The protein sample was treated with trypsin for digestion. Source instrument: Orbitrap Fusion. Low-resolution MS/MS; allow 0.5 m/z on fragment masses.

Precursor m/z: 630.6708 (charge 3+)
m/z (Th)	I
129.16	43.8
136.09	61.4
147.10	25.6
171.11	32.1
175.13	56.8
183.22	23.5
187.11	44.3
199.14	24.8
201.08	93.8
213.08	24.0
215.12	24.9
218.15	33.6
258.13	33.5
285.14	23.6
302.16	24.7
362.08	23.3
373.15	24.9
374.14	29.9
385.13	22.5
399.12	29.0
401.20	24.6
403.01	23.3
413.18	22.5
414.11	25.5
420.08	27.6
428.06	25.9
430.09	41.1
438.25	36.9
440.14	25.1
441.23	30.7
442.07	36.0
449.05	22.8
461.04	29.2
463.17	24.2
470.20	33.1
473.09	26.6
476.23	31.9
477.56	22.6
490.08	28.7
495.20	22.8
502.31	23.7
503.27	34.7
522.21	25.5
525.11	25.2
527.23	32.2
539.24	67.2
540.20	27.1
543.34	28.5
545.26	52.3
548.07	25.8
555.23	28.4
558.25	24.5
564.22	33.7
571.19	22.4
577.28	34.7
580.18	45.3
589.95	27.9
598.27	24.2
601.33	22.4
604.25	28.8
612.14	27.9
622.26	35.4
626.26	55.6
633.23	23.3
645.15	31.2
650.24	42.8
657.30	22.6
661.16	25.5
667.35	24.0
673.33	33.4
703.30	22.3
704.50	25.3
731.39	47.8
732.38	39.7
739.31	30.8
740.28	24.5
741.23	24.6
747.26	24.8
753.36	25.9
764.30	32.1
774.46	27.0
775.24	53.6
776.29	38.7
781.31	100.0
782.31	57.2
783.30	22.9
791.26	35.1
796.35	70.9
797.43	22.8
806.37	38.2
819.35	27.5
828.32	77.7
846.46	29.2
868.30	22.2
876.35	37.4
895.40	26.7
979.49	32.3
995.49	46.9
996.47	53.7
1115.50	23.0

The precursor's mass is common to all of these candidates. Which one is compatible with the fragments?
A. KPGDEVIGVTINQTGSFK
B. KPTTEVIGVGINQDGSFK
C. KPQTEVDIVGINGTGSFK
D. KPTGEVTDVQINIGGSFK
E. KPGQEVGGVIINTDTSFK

A, sequence KPGDEVIGVTINQTGSFK. Matches (b and y ions) = 19 for A, 11 for B, 7 for C, 7 for D and 8 for E.

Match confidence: near certain, 99%
Annotated peaks: 147.10 is y1 | 438.25 is y4 | 522.21 is y5-17 | 527.23 is b5 | 539.24 is y5 | 540.20 is y5 iso1 | 548.07 is y10^2 | 555.23 is b11^2 | 598.27 is a6 | 626.26 is b6 | 667.35 is y6 or b13-18^2 | 739.31 is b7 | 781.31 is y7 | 782.31 is y7 iso1 | 796.35 is b8 | 797.43 is b8 iso1 | 895.40 is b9 | 995.49 is y9 | 996.47 is b10